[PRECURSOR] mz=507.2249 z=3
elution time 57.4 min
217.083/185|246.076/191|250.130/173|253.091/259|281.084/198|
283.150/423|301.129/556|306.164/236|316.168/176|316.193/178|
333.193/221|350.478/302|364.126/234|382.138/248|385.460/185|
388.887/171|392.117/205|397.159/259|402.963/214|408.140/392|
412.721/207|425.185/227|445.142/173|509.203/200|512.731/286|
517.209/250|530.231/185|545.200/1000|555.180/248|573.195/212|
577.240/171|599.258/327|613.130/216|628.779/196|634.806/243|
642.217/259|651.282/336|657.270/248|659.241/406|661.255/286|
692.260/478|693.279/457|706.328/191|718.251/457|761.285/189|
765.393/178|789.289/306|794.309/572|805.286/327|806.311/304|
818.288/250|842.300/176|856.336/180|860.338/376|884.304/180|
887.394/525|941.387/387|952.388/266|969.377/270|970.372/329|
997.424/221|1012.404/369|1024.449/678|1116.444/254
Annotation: 333.193 is y2 +WK; 887.394 is y6; 1024.449 is y7 +H; 512.731 is y7^2+; 651.282 is y9^2+ +NY; 316.168 is y2-NH3
Call: AFNYHDEYFWK
Chance of being right: 90%
Close rivals: -
Elemental formula: C75H90N16O19; Theoretical neutral mass: 1518.6568 Da; Precursor mass error: -2.6 ppm; Share of listed intensity explained: 12%; Bonds covered: 4 of 10; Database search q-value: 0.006; Protein match: Complement component 6, duplicate 2 (LOC116034818, A0A8D0AK54); Protein positions: 50-60

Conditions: The protease used was trypsin. Mass spectrometer: timsTOF Pro.